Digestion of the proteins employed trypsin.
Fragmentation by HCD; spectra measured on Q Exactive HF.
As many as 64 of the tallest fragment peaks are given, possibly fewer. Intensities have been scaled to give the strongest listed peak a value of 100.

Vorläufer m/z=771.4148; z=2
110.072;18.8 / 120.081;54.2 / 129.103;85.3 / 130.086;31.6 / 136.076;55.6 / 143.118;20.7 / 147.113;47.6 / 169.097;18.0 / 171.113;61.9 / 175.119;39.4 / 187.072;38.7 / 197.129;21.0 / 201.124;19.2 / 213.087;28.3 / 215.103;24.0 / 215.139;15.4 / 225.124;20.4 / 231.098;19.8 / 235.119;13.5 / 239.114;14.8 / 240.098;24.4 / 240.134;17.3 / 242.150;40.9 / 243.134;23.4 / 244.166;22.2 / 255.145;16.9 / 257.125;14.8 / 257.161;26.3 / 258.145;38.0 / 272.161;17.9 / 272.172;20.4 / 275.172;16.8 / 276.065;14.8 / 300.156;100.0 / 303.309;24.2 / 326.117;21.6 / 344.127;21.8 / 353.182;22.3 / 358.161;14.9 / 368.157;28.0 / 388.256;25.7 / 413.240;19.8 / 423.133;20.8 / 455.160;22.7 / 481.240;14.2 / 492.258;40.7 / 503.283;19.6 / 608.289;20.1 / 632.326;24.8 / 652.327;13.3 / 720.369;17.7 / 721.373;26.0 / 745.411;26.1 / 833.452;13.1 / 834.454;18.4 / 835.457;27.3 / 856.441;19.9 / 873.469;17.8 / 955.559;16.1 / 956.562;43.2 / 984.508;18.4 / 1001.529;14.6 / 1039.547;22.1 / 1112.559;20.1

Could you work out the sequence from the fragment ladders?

From precursor m/z 771.4148 and charge 2+, the neutral mass comes to 1540.815 Da.

y series, read from the C-terminus, starting from water plus a proton (19.018):
y1 147.113: +128.095 = K
y2 275.172: +128.059 = Q
y3 388.256: +113.084 = L/I
y4 503.283: +115.027 = D
y5 632.326: +129.043 = E
y6 745.411: +113.085 = L/I
y7 873.469: +128.058 = Q
y8 1001.529: +128.060 = Q
Spacing between the final y ion and MH+: 540.29 = an unassigned stretch

We read the b series from the N-terminus, starting from a proton (1.007):
b2 171.113: +170.106 = maybe A + V, or G + L/I; order not shown
b3 300.156: +129.043 = E
b4 413.240: +113.084 = L/I
b(n) 1039.547: +626.307 = an unassigned stretch

Across the two ladders, b 413.240 to the complement of y 1001.529: 128.06 = Q

Combined: [170.106]ELQQQLEDLQK. These steps give only the mass of each gap. Mass does not tell L from I, so L stands for either.

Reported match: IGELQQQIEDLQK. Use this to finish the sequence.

The gap of 170.106 is IG, calculated 170.106.
Whole peptide: calculated 1540.810 Da, measured 1540.815.

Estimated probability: 0.99
Annotation: b3 at 300.156 | y1-H2O at 129.103 | b2 at 171.113 | y1 at 147.113 | y8-H2O^2 at 492.258 | y2-NH3 at 258.145 | y1-NH3 at 130.086 | y2-H2O at 257.161 | y6 at 745.411 | y3 at 388.256 | y5 at 632.326 | b9 at 1039.547 | a2 at 143.118 | y9-NH3 at 1112.559 | y7-NH3 at 856.441 | b4 at 413.240 | y4 at 503.283 | y8-NH3 at 984.508 | a3 at 272.161 | y7 at 873.469 | y2 at 275.172 | internal IED at 358.161 | y8 at 1001.529 | b6-NH3 at 652.327